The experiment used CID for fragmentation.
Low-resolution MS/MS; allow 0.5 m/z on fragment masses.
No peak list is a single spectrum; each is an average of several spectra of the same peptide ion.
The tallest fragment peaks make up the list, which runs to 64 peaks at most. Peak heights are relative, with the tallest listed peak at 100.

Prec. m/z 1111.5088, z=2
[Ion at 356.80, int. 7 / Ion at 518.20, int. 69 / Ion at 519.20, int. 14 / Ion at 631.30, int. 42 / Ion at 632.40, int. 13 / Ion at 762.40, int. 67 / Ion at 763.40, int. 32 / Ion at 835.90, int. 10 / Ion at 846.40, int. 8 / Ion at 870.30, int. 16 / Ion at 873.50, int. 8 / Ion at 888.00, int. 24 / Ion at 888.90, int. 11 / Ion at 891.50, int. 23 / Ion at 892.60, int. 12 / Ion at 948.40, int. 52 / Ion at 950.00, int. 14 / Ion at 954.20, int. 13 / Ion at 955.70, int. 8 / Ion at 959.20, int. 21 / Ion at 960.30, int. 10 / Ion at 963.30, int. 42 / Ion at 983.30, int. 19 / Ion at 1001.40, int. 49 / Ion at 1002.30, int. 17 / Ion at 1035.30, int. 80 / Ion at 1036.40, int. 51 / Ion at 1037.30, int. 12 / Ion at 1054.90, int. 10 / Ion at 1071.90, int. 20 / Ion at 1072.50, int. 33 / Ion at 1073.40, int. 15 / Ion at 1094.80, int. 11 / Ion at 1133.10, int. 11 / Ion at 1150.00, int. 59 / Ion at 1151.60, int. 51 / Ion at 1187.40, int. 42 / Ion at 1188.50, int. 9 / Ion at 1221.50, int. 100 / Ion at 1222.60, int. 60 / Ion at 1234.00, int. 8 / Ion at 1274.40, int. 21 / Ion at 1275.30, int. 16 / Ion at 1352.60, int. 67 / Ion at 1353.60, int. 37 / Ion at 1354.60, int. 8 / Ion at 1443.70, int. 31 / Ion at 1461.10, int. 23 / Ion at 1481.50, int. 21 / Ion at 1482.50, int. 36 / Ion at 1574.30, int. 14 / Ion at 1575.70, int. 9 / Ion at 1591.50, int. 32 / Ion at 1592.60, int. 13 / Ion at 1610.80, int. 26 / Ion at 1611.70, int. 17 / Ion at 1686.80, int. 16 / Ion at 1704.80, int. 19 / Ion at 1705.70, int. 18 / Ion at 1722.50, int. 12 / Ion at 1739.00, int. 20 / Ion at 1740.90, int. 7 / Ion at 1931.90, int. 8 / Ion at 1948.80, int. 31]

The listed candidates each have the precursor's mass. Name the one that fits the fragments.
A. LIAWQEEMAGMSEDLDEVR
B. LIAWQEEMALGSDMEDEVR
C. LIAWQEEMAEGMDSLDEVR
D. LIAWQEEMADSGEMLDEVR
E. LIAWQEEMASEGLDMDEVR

Select D (LIAWQEEMADSGEMLDEVR). Matched b and y ions by option: 15 for A, 16 for B, 15 for C, 22 for D and 13 for E.

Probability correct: 99%
Peak identities:
y4: 518.20
y4 M+1: 519.20
y5: 631.30
y5 M+1: 632.40
y6: 762.40
y6 M+1: 763.40
b7: 870.30
y7-H2O: 873.50
y7: 891.50
y7 M+1: 892.60
y8: 948.40
y16++: 963.30
b8-H2O: 983.30
b8: 1001.40
b8 M+1: 1002.30
y9: 1035.30
y9 M+1: 1036.40
y18++: 1054.90
b9: 1072.50
b9 M+1: 1073.40
b10: 1187.40
b10 M+1: 1188.50
y11: 1221.50
y11 M+1: 1222.60
b11: 1274.40
b11 M+1: 1275.30
y12: 1352.60
y12 M+1: 1353.60
y13: 1481.50
b14: 1591.50
b14 M+1: 1592.60
y14: 1610.80
y14 M+1: 1611.70
b15-H2O: 1686.80
b15: 1704.80
b15 M+1: 1705.70
b17-NH3: 1931.90
b17: 1948.80